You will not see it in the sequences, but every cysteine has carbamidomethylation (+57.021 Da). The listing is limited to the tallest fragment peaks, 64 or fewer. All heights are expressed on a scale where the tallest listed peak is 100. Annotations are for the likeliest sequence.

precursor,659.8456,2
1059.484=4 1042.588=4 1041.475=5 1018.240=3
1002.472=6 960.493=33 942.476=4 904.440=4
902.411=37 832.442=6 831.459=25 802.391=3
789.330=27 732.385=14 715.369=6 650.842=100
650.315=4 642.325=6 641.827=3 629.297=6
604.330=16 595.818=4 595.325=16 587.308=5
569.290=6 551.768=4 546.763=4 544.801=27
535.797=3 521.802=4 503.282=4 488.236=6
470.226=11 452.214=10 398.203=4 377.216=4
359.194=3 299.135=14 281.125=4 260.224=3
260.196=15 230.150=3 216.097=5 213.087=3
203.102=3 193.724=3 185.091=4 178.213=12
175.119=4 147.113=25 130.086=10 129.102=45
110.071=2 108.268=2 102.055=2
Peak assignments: 650.842 parent-H2O 2+, 129.102 y1-H2O, 960.493 y8, 544.801 y9 2+, 147.113 y1, 831.459 y7, 604.330 y5, 595.325 y10 2+, 260.196 y2, 732.385 y6, 470.226 b4-H2O, 130.086 y1-NH3, 488.236 b4, 569.290 b5-H2O, 715.369 b6, 1041.475 b9-H2O, 216.097 int(TN), 587.308 b5, 942.476 y8-H2O, 503.282 y4, 595.818 y10 2+ 13C, 1059.484 b9, 535.797 y9-H2O 2+, 359.194 b3, 203.102 a2, 213.087 b2-H2O, 230.150 int(TK), 102.055 a1
Top candidate: ETKEVQTNELK
Match confidence: high
Modified residues: none | Theoretical neutral mass: 1317.6776 Da | Precursor error: -0.7 ppm | Intensity explained: 68% | Neutral mass: 1317.677 Da | Order not fixed by the main ion series: N8-E9

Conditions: Conditions of this sample: run type: standard; material: synthetic tryptic peptide pool. Peptides were fragmented with HCD and the spectra were recorded on Orbitrap Fusion ETD. The sample consists of synthetic peptides.